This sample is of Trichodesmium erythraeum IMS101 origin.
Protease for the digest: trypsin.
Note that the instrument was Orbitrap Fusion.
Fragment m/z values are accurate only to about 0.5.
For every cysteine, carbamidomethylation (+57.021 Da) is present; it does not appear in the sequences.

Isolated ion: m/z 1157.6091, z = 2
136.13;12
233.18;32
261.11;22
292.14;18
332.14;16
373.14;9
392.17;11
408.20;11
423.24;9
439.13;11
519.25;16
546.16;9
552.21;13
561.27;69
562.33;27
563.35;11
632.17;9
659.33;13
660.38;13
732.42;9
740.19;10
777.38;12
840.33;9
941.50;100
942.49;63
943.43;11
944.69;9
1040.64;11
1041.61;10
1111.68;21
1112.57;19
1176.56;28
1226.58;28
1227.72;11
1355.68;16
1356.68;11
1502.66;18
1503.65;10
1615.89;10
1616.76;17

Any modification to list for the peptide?
Modifications to report: none.

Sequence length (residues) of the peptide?
20 amino acid residues.

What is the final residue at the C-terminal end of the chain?
R = arginine.

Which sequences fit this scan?
#1 FLYQFLFEDAVPLAVPTSTR (99%)

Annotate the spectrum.
941.50  y9
561.27  y5
942.49  y9 M+1
233.18  a2
1226.58  y12
562.33  y5 M+1
261.11  b2
1111.68  y11
1502.66  y14
1355.68  y13
552.21  b4
660.38  y6
136.13  Y immonium
1227.72  y12 M+1
1040.64  y10
1356.68  y13 M+1
1503.65  y14 M+1
1615.89  y15

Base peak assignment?
Peak m/z 941.50 -> y9: the last 9 residues (PLAVPTSTR), charge 1+.

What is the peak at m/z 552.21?
mz=552.21; ion=b4; description=the first 4 residues (FLYQ), charge 1+

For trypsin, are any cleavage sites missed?
No missed sites.

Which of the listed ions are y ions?
y5, y6, y9, y10, y11, y12, y13, y14 and y15.